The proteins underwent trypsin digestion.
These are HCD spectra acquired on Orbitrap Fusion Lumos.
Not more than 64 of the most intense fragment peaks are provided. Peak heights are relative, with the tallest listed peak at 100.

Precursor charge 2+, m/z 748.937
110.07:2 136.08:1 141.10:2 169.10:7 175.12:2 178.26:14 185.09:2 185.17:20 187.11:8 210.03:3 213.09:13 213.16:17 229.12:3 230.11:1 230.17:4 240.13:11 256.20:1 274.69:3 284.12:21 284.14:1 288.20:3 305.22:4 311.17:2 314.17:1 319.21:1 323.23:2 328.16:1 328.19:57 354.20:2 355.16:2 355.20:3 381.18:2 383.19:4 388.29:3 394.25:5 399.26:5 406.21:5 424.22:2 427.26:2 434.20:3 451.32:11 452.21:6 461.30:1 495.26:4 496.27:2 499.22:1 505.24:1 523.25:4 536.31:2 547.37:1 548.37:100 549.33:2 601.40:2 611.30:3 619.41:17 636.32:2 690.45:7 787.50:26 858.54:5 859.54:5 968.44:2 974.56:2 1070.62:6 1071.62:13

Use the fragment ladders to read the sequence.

The neutral mass calculated from the precursor m/z 748.937 and charge 2+ is 1495.859 Da.

y ions read from the C-terminal end; the starting point is water plus a proton (19.018):
y1 451.32: +432.30 = K(+304.21)
y2 548.37: +97.05 = P
y3 619.41: +71.04 = A
y4 690.45: +71.04 = A
y5 787.50: +97.05 = P
y6 858.54: +71.04 = A
y8 1070.62: +212.08 = a gap (could be D + P, in either order)
Final y -> MH+: 426.25 = residues left unassigned

Reading from the N-terminal end, the b series starts at a proton (1.007):
b2 213.16: +212.15 = a gap (could be L/I + V, in either order)
b3 328.19: +115.03 = D
b4 427.26: +99.07 = V

From these steps alone: [gap 212.15]DV[gap 212.08]APAAPK[TMTpro].

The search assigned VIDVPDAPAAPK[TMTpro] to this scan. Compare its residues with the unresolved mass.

212.15 Da is VI, whose residues add up to 212.152.
212.08 Da is PD, whose residues add up to 212.080.
Whole peptide: calculated 1495.857 Da, measured 1495.859.

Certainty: near certain
Fragment matches:
| m/z | ion |
|---|---|
| 451.32 | y1 |
| 548.37 | y2 |
| 619.41 | y3 |
| 690.45 | y4 |
| 787.50 | y5 |
| 858.54 | y6 |
| 1070.62 | y8 |
| 213.16 | b2 |
| 328.19 | b3 |
| 427.26 | b4 |
| 601.40 | y3-H2O |
| 185.17 | a2 |
| 399.26 | a4 |
| 141.10 | internal AP-CO |
| 169.10 | internal AP |
| 185.09 | internal PD-CO |
| 213.09 | internal PD |
| 229.12 | internal ID |
| 240.13 | internal APA |
| 284.12 | internal PDA |
| 311.17 | internal APAA |
| 355.16 | internal DAPA |
| 381.18 | internal PDAP |
| 383.19 | internal VPDA |
| 452.21 | internal PDAPA |
| 523.25 | internal PDAPAA |
| 305.22 | whole tag |